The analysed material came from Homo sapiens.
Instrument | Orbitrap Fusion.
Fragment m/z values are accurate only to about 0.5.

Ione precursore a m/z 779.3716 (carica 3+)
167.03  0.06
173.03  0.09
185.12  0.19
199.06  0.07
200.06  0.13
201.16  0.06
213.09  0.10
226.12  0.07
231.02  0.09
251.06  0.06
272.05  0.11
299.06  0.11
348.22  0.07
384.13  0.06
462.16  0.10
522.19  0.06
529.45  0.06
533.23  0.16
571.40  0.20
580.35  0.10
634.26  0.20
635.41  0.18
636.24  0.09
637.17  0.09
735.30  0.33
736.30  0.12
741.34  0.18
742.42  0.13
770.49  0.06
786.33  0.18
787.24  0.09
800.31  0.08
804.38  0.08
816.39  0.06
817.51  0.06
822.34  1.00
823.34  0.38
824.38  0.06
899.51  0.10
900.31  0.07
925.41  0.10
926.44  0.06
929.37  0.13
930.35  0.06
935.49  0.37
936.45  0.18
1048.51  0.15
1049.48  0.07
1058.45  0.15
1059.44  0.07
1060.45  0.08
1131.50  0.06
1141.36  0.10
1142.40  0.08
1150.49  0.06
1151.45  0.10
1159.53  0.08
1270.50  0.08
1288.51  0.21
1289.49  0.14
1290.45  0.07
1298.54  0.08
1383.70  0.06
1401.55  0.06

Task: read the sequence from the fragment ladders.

Taking the precursor at m/z 779.3716 with its charge of 3+, we get a neutral mass of 2335.093 Da.

We read the y series from the C-terminus, starting from water plus a proton (19.018):
y(n) 185.12: +166.10 = residues left unassigned
y(n) 348.22: +163.10 = Y
y(n) 462.16: +113.94 = N
y(n) 533.23: +71.07 = A
y(n) 634.26: +101.03 = T
y(n) 735.30: +101.04 = T
y(n) 822.34: +87.04 = S
y(n) 935.49: +113.15 = L/I
y(n) 1048.51: +113.02 = L/I
Beyond the last y ion, up to the whole peptide (MH+): 1287.59 = residues left unassigned

b ladder from the N-terminus, baseline proton = 1.007:
b2 173.03: +172.02 = tentatively A + T, or D + G, order unknown
b3 272.05: +99.02 = V
b5 522.19: +250.14 = tentatively H + L/I, or S + Y, order unknown
b7 800.31: +278.12 = tentatively D + Y, or F + M, or M + M(+15.99), order unknown
b8 929.37: +129.06 = E
b9 1058.45: +129.08 = E
b11 1288.51: +230.06 = tentatively D + D, or E + T, or M + V, order unknown
b12 1401.55: +113.04 = L/I

Sequence with mass gaps: <gap 172.02>V<gap 250.14><gap 278.12>EE<gap 230.06>LLSTTANY<gap 166.10>. I and L are not distinguished.

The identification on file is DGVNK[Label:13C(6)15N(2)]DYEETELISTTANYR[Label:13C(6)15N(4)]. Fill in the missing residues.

172.02 Da is DG, whose residues add up to 172.048.
250.14 Da is NK[Label:13C(6)15N(2)], whose residues add up to 250.152.
278.12 Da is DY, whose residues add up to 278.090.
230.06 Da is TE, whose residues add up to 230.090.
166.10 Da is R[Label:13C(6)15N(4)], whose residues add up to 166.109.
The whole peptide comes to 2335.093 Da, against 2335.093 measured.

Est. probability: 99%
Labelled peaks:
185.12,y1
348.22,y2
462.16,y3
533.23,y4
634.26,y5
735.30,y6
822.34,y7
935.49,y8
1048.51,y9
741.34,y19 3+
173.03,b2
272.05,b3
522.19,b5
800.31,b7
929.37,b8
1058.45,b9
1288.51,b11
1401.55,b12
167.03,y1-H2O
804.38,y7-H2O
571.40,b10-H2O 2+
1270.50,b11-H2O
580.35,b10 2+ or y10-H2O 2+
1159.53,b10 or y10-H2O
736.30,y6 isotope
823.34,y7 isotope
930.35,b8 isotope
936.45,y8 isotope
1049.48,y9 isotope
1059.44,b9 isotope
1289.49,b11 isotope